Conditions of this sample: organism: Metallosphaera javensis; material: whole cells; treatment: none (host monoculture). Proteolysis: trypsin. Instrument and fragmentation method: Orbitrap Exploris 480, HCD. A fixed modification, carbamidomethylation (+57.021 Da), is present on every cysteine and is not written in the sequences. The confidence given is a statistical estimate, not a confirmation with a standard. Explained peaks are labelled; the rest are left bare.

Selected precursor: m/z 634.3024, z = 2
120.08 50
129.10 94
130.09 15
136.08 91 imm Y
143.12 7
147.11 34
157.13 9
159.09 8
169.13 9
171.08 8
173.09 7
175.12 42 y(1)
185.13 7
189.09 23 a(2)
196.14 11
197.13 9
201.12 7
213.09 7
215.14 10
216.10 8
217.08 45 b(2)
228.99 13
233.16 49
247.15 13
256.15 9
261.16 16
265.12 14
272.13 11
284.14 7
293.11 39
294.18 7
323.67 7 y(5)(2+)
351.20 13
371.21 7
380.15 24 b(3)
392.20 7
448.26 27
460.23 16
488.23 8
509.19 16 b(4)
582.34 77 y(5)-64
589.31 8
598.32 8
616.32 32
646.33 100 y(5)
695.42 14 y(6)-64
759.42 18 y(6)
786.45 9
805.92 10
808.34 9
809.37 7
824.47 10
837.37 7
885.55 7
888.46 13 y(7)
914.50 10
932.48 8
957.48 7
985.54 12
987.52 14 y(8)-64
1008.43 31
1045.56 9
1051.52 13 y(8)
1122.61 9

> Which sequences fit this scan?
SEYEIPVM[Oxidation]QR (prob. 0.99)

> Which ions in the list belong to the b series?
b2, b3 and b4.